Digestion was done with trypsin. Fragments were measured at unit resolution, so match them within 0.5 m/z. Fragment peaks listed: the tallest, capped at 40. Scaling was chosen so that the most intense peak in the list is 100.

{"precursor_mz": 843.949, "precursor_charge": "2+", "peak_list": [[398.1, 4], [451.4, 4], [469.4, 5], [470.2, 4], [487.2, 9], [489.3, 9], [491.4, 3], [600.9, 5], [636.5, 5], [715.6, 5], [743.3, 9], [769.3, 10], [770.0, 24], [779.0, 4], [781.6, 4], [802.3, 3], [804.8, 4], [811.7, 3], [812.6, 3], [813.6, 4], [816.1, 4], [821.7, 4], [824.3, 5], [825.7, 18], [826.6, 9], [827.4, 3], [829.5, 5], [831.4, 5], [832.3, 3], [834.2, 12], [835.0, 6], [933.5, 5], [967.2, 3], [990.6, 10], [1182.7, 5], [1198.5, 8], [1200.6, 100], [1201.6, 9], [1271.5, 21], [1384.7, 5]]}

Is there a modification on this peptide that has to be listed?
No, none to report.

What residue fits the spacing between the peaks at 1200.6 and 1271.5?
It works out to 70.9, which fits alanine (A) (residue mass 71.0).

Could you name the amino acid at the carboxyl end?
Arginine, written R.

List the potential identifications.
NSTLAPLGSMLIGEGAR 0.99

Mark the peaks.
489.3	y5
715.6	y7
933.5	y9
990.6	y10
1200.6	y12
600.9	y12^2+
1271.5	y13
636.5	y13^2+
743.3	y15^2+
487.2	b5
1198.5	b12
829.5	y8-17
1182.7	y12-18
398.1	b4-18
469.4	b5-18
824.3	b9-17
1201.6	y12 isotope

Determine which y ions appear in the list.
y5, y7, y9, y10, y12, y13 and y15.

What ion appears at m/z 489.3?
m/z 489.3 is due to y5, that is, the last 5 residues (GEGAR), charge 1+.